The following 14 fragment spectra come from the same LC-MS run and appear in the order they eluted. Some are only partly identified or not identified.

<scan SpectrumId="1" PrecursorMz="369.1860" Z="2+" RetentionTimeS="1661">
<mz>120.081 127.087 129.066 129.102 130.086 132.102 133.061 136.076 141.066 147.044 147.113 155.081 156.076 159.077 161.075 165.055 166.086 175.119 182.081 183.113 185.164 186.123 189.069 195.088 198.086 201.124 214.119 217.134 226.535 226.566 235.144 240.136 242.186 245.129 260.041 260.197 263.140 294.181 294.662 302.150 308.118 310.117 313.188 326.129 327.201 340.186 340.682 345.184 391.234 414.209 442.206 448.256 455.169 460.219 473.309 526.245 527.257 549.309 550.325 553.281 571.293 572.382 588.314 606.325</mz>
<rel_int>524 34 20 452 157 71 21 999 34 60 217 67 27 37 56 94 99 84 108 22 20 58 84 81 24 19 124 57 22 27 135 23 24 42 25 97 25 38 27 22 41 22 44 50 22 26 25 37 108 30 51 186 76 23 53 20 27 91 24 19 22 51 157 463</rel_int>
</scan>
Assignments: 120.08: immonium F, 129.10: y1-H2O, 130.09: y1-NH3, 147.11: y1, 161.08: a2, 189.07: b2, 294.18: y2, 294.66: y6-H2O 2+, 302.15: int. GPF, 391.23: y3, 448.26: y4, 549.31: y5, 588.31: y6-H2O, 606.33: y6
Sequences that fit:
* MGTGPFK (prob. 0.99)
PTMs: none
Theoretical neutral mass: 736.3578 Da
Organism: Fervidobacterium pennivorans

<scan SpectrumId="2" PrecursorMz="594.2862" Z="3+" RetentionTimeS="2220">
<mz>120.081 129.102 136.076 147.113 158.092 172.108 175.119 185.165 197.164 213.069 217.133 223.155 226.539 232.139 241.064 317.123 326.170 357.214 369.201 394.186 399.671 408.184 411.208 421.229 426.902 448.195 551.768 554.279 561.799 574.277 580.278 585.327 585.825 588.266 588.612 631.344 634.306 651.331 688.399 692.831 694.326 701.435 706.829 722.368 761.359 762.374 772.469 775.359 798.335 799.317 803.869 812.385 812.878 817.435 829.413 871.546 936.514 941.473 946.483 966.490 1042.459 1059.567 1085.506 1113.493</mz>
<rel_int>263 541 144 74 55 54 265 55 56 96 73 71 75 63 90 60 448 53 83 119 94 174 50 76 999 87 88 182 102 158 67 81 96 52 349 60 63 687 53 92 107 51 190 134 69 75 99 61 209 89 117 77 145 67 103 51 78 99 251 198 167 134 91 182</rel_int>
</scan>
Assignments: 120.08: immonium F, 158.09: y1-NH3, 175.12: y1, 213.07: a2, 232.14: y2, 241.06: b2, 326.17: y6 2+, 369.20: y3, 399.67: b6-NH3 2+, 408.18: b6 2+, 448.20: b7-NH3 2+, 554.28: y5, 561.80: y10 2+, 588.61: parent-NH3 3+, 634.31: y6-NH3, 651.33: y6, 706.83: b12 2+, 722.37: y7, 775.36: b13 2+, 798.34: b6-NH3, 803.87: b14 2+, 966.49: y9, 1042.46: b8-NH3, 1113.49: b9-NH3
Sequences that fit:
* C[+39.9949]PFDRRPFAPGQHGR (prob. 0.70)

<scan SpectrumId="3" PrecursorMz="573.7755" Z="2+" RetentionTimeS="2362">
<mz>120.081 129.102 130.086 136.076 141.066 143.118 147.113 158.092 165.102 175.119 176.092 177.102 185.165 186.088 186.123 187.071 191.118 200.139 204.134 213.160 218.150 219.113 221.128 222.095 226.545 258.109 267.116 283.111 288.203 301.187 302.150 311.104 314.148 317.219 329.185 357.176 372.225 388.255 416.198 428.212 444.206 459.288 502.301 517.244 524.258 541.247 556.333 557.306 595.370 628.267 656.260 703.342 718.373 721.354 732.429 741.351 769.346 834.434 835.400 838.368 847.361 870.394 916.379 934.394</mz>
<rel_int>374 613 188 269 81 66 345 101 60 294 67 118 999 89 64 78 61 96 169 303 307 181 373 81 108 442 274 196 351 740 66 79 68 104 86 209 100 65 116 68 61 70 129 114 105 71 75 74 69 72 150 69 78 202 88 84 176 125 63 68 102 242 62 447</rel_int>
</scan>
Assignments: 185.17: a2, 213.16: b2, 416.20: y3, 517.24: y4, 847.36: y8, 870.39: y9-CH4SO, 916.38: y9-H2O, 934.39: y9
Sequences that fit:
* IVSGGTDTHLM[+15.9949] (prob. 0.30)
* IVSGGTDTH[+15.9949]LM (prob. 0.25)

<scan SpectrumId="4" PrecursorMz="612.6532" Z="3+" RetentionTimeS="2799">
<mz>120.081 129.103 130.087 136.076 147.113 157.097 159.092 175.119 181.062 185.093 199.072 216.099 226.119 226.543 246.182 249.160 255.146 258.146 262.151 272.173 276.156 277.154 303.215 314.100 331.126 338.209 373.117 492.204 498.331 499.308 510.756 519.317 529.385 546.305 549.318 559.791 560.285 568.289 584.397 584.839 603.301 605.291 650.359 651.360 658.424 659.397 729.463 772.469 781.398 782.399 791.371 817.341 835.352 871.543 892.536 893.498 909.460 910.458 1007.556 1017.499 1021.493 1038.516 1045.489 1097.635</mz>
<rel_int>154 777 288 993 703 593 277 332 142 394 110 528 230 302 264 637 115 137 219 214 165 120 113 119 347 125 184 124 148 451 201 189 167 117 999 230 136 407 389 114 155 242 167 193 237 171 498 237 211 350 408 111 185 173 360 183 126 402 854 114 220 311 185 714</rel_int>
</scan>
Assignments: 129.10: y1-H2O, 130.09: y1-NH3, 136.08: immonium Y, 147.11: y1, 249.16: a2, 258.15: y2-H2O, 276.16: y2, 277.15: b2, 546.31: y4, 549.32: y9 2+, 584.84: y10 2+, 659.40: y5, 772.47: y6, 817.34: b7-H2O, 835.35: b7, 871.54: y7, 1097.64: y9
Sequences that fit:
* LYEM[+15.9949]NAPEVIIRNEK at M+1 (prob. 0.99)
PTMs: oxidation on M4
Theoretical neutral mass: 1833.9295 Da
Organism: Fervidobacterium pennivorans

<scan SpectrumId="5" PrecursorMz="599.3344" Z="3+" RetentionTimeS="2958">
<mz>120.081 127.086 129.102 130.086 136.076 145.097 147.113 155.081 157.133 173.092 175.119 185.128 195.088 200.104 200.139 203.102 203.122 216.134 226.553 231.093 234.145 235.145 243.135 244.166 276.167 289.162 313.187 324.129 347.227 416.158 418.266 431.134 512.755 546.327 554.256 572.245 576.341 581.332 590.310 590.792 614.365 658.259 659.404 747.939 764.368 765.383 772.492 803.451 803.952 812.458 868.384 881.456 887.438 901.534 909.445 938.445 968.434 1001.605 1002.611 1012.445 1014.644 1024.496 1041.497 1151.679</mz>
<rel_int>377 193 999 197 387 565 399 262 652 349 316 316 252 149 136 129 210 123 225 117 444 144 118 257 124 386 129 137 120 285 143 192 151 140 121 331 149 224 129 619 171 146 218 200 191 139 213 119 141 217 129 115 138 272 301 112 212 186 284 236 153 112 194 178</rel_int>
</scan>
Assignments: 129.10: y1-H2O, 130.09: y1-NH3, 145.10: a2, 147.11: y1, 155.08: b2-H2O, 173.09: b2, 216.13: y2-H2O, 234.15: y2, 313.19: int. LQA, 347.23: y3, 418.27: y4, 512.76: b9 2+, 546.33: y5, 576.34: y10 2+, 659.40: y6, 747.94: y13 2+, 764.37: b7-H2O, 772.49: y7, 803.45: y14-H2O 2+, 803.95: y14-H2O 2+ M+1, 812.46: y14 2+, 901.53: y8, 1151.68: y10
Sequences that fit:
* ATETNKHLEILQALSK (prob. 0.99)
PTMs: none
Theoretical neutral mass: 1794.9840 Da
Organism: Fervidobacterium pennivorans

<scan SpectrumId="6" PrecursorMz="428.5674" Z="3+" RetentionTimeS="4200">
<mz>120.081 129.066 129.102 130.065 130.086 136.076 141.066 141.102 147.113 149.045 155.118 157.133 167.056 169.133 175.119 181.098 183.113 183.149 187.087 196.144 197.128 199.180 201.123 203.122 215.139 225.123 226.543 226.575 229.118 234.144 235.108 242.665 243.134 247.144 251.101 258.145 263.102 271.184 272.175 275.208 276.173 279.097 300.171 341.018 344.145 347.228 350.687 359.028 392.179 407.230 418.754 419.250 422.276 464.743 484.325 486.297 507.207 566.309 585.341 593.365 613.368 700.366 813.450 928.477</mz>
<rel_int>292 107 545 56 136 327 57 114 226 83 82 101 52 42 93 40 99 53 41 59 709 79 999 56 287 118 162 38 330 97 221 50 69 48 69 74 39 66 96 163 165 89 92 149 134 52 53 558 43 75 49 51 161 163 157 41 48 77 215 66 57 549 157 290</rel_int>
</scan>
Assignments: 120.08: immonium F, 129.10: y1-H2O, 130.09: y1-NH3, 136.08: immonium Y, 147.11: y1, 215.14: a2, 225.12: b2-H2O, 243.13: b2, 275.21: y2, 344.15: int. DID, 350.69: y5 2+, 392.18: int. IDY, 407.23: y6 2+, 422.28: y3, 464.74: y7 2+, 507.21: int. DIDY, 585.34: y4, 700.37: y5, 813.45: y6, 928.48: y7
Sequences that fit:
* ELIDIDYFKK (prob. 0.99)
PTMs: none
Theoretical neutral mass: 1282.6809 Da
Organism: Fervidobacterium pennivorans

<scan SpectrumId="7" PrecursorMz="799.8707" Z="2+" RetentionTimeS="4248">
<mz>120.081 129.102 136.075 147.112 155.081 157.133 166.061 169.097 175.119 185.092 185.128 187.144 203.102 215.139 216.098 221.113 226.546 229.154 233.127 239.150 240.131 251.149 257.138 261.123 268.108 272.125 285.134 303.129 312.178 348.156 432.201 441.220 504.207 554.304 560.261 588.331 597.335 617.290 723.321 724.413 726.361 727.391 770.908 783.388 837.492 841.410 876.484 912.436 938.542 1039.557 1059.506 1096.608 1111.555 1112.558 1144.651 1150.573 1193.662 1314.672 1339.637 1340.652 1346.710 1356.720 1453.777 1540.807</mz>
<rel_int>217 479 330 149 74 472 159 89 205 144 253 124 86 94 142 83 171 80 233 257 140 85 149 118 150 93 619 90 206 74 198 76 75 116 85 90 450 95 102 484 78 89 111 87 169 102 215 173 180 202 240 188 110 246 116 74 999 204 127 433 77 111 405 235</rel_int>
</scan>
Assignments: 120.08: immonium F, 136.08: immonium Y, 203.10: y2-H2O, 221.11: y2, 841.41: b7, 912.44: b8, 1059.51: b9
Sequences that fit:
* MPVHVNYAFMTSTT (prob. 0.70)

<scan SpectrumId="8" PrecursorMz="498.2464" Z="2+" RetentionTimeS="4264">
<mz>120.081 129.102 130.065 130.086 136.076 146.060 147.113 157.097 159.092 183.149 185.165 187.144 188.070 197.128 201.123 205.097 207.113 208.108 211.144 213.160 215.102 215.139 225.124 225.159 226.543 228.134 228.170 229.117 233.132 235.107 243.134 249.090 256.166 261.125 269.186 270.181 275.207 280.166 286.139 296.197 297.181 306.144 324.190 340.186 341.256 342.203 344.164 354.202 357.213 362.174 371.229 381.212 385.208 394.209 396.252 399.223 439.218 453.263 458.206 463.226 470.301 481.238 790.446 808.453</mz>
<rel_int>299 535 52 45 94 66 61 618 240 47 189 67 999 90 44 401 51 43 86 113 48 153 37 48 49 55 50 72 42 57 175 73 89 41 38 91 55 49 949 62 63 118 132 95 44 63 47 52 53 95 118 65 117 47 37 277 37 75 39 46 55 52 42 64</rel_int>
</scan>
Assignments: 159.09: immonium W, 187.14: a2, 197.13: b2-H2O, 205.10: y1, 215.14: b2, 306.14: y2, 344.16: b3-H2O, 362.17: b3
Sequences that fit:
* ITM[+15.9949]LGGTTW (prob. 0.60)

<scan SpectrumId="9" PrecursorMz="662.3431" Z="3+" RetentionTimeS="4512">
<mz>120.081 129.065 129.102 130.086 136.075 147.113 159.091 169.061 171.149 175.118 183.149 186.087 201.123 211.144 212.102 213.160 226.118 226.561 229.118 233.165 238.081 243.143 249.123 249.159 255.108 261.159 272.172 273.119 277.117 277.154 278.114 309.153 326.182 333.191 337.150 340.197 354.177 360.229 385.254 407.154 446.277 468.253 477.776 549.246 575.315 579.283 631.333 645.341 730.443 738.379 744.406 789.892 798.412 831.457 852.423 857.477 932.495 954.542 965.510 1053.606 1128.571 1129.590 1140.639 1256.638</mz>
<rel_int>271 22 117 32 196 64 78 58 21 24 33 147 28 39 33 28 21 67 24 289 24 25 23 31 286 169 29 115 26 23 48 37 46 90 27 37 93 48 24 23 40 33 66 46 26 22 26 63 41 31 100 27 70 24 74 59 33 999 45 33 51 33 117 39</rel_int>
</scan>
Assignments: 120.08: immonium F, 129.10: y1-H2O, 130.09: y1-NH3, 136.08: immonium Y, 147.11: y1, 159.09: immonium W, 233.17: a2, 261.16: b2, 333.19: y2, 340.20: int. PNK, 407.15: int. NYE, 446.28: y3, 468.25: int. PNKQ, 575.32: y4, 738.38: y5, 744.41: int. PNKQYI, 789.89: y12-NH3 2+, 798.41: y12 2+, 852.42: y6, 965.51: y7, 1128.57: y8, 1256.64: y9
Sequences that fit:
* LFEPNKQYINYELWK (prob. 0.99)
PTMs: none
Theoretical neutral mass: 1984.0094 Da
Organism: Fervidobacterium pennivorans

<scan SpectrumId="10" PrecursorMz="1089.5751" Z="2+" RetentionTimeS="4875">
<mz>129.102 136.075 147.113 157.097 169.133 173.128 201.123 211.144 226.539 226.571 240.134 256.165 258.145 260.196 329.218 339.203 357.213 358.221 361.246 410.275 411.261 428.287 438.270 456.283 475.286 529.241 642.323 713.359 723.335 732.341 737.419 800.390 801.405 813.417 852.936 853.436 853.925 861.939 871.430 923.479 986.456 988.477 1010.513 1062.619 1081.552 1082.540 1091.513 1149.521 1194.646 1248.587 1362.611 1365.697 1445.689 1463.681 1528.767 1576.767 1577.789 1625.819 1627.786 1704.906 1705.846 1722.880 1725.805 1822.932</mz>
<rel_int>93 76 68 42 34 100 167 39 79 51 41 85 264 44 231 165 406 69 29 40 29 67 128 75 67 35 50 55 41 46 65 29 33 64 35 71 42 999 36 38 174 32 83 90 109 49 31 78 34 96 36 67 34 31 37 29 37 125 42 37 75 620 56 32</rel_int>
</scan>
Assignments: 129.10: y1-H2O, 136.08: immonium Y, 147.11: y1, 157.10: int. VG, 173.13: a2, 201.12: b2, 240.13: b3-H2O, 256.17: int. VGV, 258.15: b3, 260.20: y2, 329.22: a4, 339.20: b4-H2O, 357.21: b4, 361.25: y3, 428.29: a5, 438.27: b5-H2O, 456.28: b5, 475.29: y4, 529.24: int. PPYGN, 642.32: int. PPYGNL, 737.42: y6, 813.42: y15 2+, 852.94: y16-H2O 2+, 853.44: y16-H2O 2+ M+1, 861.94: y16 2+, 923.48: y8, 1010.51: y9, 1081.55: y10, 1194.65: y11, 1365.70: y13, 1528.77: y14, 1625.82: y15, 1705.85: y16-NH3, 1722.88: y16
Sequences that fit:
* TVGVVPPYGNLASADYVNTIK (prob. 0.99)
PTMs: none
Theoretical neutral mass: 2177.1368 Da
Organism: Fervidobacterium pennivorans

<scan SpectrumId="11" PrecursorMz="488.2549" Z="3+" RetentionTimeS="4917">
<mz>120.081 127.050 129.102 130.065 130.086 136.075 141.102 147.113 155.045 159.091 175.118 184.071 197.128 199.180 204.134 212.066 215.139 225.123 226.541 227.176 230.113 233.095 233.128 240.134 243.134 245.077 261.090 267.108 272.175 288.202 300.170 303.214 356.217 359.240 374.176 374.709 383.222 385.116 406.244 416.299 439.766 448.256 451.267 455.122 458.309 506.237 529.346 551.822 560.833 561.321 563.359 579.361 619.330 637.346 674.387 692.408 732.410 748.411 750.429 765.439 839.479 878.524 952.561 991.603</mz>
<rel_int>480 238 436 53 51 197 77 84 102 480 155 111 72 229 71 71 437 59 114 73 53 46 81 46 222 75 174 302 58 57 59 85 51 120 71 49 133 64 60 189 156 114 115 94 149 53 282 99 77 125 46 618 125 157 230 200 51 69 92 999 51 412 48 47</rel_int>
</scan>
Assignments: 127.05: a2, 129.10: y1-H2O, 130.09: y1-NH3, 136.08: immonium Y, 147.11: y1, 155.05: b2, 159.09: immonium W, 184.07: a3, 199.18: int. II-CO, 212.07: b3, 215.14: int. EI-CO, 225.12: int. EI-H2O, 227.18: int. II, 233.10: int. ME-CO, 243.13: int. EI, 261.09: int. ME, 272.18: int. IW-CO, 300.17: int. IW, 303.21: y2, 356.22: int. EII, 374.18: int. MEI, 374.71: y5-NH3 2+, 383.22: y5 2+, 416.30: y3, 439.77: y6 2+, 551.82: y8-H2O 2+, 560.83: y8 2+, 579.36: y4, 619.33: int. WYLR, 748.41: y5-NH3, 765.44: y5, 878.52: y6, 991.60: y7
Sequences that fit:
* D[-18.0106]GGMEIIWYLRK (prob. 0.75)
* DGGME[-18.0106]IIWYLRK (prob. 0.10)
Organism: Fervidobacterium pennivorans

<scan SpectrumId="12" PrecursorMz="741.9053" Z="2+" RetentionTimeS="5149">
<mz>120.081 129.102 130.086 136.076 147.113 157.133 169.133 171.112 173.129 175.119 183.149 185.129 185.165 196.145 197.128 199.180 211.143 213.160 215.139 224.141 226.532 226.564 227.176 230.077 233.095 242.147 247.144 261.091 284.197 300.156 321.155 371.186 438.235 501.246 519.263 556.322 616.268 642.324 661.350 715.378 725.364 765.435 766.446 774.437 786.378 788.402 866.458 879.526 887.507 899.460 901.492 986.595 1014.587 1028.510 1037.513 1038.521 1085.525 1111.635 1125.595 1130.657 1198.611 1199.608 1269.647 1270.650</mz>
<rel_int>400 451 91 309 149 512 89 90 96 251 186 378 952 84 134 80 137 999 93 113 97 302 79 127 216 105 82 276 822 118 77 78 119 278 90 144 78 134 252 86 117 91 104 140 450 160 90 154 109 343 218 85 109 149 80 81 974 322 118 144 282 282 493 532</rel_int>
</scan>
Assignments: 136.08: immonium Y, 157.13: int. IA-CO, 171.11: int. IG, 175.12: y1, 185.13: int. IA, 185.17: a2, 213.16: b2, 284.20: b3, 300.16: int. IGE, 321.16: y2-NH3, 501.25: y3, 616.27: y4, 786.38: y6, 899.46: y7, 1028.51: y8, 1085.53: y9, 1198.61: y10, 1199.61: y10 M+1, 1269.65: y11, 1270.65: y11 M+1
Sequences that fit:
* VIAIGEIGLDYYR at M+1 (prob. 0.99)
PTMs: none
Theoretical neutral mass: 1480.7926 Da
Organism: Fervidobacterium pennivorans

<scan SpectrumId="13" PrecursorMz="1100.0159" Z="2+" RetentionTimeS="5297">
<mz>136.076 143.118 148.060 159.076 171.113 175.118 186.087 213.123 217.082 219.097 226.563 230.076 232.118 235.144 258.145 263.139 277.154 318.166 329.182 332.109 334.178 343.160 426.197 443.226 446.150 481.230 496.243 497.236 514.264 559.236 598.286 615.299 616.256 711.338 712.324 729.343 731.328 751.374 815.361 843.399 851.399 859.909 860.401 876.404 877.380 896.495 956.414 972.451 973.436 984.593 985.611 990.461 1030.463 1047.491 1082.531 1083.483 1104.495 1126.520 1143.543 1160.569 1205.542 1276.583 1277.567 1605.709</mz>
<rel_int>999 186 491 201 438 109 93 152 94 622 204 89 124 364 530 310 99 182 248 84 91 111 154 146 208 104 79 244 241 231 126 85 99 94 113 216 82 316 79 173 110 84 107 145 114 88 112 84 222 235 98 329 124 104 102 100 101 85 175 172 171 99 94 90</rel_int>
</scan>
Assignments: 136.08: immonium Y, 143.12: int. AV-CO, 148.06: y1, 159.08: b2, 171.11: int. AV, 186.09: int. AN, 217.08: int. SE, 219.10: y2, 230.08: int. DN, 235.14: int. YV-CO, 258.15: b3, 263.14: int. YV, 277.15: int. LY, 318.17: y3, 329.18: b4, 332.11: int. SED, 334.18: int. YVA, 343.16: int. DNL, 426.20: b5-NH3, 443.23: b5, 446.15: int. SEDN, 481.23: y4, 497.24: b6-NH3, 514.26: b6, 598.29: b7-NH3, 711.34: b8-H2O, 712.32: b8-NH3, 729.34: b8, 843.40: b9, 972.45: b10-H2O, 973.44: b10-NH3, 990.46: b10, 1030.46: b11-NH3, 1047.49: b11, 1143.54: b12-NH3, 1160.57: b12, 1605.71: b16
Sequences that fit:
* SAVANATNNFGLSEDNLYVAE (prob. 0.99)
PTMs: none
Theoretical neutral mass: 2198.0128 Da
Organism: Fervidobacterium pennivorans

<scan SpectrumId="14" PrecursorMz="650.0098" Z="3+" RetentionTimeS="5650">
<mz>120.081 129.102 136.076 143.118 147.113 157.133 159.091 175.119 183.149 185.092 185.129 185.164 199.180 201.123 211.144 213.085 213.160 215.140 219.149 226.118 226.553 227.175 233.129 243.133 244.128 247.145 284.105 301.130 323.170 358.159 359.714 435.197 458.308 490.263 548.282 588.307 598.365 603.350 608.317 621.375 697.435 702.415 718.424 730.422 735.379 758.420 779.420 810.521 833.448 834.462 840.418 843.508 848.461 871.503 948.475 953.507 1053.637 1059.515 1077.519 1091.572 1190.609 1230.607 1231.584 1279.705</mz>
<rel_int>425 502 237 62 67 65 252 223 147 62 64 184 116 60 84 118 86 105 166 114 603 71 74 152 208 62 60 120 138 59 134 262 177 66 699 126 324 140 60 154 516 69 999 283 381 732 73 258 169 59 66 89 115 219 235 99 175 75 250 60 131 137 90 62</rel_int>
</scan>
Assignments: 136.08: immonium Y, 175.12: y1, 183.15: int. IP-CO, 185.09: int. DP-CO, 199.18: int. IL-CO, 211.14: int. IP, 213.09: int. DP, 215.14: int. LE-CO, 227.18: int. IL, 243.13: int. LE, 323.17: b5 2+, 358.16: int. LED, 359.71: y6 2+, 435.20: b3, 458.31: y4, 548.28: b4, 621.38: y5, 718.42: y6, 730.42: a6, 758.42: b6, 833.45: y7, 843.51: a7, 871.50: b7, 948.48: y8, 1059.52: y9-H2O, 1077.52: y9, 1190.61: y10, 1230.61: b10
Sequences that fit:
* RYDIPILEDDPYGLLR (prob. 0.99)
PTMs: none
Theoretical neutral mass: 1947.0102 Da
Organism: Fervidobacterium pennivorans

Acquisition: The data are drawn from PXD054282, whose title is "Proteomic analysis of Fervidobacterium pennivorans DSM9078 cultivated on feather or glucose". The sample analysed here came from Fervidobacterium pennivorans DSM 9078. Sample details: strain: DSM 9078; genome: CP003260. Digest: trypsin. Measured on Orbitrap Exploris 480.